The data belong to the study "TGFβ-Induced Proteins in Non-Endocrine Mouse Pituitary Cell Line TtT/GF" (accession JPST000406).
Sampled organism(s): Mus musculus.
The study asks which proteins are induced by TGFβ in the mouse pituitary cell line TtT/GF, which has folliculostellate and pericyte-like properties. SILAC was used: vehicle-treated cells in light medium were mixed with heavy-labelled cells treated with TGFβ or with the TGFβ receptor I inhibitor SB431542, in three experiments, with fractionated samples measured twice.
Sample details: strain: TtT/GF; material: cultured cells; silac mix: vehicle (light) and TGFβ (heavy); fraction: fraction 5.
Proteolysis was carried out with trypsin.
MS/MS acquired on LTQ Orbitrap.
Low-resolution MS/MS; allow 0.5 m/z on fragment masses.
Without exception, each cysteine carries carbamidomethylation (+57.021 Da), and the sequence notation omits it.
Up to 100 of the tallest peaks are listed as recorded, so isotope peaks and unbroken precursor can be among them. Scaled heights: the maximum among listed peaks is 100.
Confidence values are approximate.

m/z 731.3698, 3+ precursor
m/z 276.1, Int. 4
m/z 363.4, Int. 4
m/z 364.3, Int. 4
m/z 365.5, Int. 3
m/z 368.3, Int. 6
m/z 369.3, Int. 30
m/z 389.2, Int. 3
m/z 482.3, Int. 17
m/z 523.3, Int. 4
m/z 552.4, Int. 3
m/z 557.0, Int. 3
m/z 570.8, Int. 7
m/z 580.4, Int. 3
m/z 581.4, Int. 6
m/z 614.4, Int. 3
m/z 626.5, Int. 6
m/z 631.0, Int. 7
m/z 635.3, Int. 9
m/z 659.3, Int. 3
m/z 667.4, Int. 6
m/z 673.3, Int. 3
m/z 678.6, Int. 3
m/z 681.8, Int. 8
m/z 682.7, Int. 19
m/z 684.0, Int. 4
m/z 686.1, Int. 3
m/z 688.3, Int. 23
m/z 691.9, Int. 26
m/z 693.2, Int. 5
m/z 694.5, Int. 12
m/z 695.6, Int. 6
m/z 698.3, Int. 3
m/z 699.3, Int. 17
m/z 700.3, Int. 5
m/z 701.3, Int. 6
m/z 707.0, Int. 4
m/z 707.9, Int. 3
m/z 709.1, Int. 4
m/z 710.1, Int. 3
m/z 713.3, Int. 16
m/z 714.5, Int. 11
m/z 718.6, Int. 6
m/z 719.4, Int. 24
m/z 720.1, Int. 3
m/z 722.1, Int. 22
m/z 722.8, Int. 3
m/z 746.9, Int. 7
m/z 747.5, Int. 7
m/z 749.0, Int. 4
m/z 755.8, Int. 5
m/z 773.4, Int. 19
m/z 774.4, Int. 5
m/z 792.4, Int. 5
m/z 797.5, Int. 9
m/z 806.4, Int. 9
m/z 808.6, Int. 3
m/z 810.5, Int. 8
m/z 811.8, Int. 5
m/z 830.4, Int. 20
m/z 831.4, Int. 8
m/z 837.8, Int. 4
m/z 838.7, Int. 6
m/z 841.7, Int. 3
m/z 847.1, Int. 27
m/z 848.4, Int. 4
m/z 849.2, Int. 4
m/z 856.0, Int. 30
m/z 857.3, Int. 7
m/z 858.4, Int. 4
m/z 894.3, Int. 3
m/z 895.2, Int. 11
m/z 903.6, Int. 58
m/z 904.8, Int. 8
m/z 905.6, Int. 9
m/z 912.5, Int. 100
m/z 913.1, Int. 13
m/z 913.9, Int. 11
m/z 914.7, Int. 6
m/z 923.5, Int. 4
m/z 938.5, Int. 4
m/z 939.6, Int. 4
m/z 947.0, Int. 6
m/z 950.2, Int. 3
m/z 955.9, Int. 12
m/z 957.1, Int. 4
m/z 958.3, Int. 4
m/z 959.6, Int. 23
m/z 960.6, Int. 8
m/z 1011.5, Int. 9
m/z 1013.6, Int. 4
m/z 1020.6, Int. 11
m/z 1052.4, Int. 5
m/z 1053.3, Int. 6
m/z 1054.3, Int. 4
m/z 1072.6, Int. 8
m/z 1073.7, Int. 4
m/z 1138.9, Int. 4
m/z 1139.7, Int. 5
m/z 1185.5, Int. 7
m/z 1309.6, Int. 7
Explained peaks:
b16(2+): 912.5
b16-H2O(2+): 903.6
y3: 369.3
b15(2+): 856.0
b15-H2O(2+): 847.1
b12(2+): 691.9
b12-H2O(2+) or y6: 682.7
b6: 699.3
y4: 482.3
b17(2+): 955.9
b18(2+): 1020.6
y8-H2O: 905.6
b14-H2O(2+): 797.5
b9: 1011.5
b11(2+): 635.3
b14(2+): 806.4
y7: 810.5
y11: 1309.6
y5: 581.4
b6 13C: 700.3
y8: 923.5
b5: 552.4
Peptide candidates:
#1 HQQASFPSQEELQTVISEK[Label:13C(6)] (prob. 99%)
Molecular formula: C88[13C]6H148N26O34 | Error: +1.1 ppm | Share of listed intensity explained: 45% | Order not shown by the fragments: H1-S5, P7-S8, Q13-T14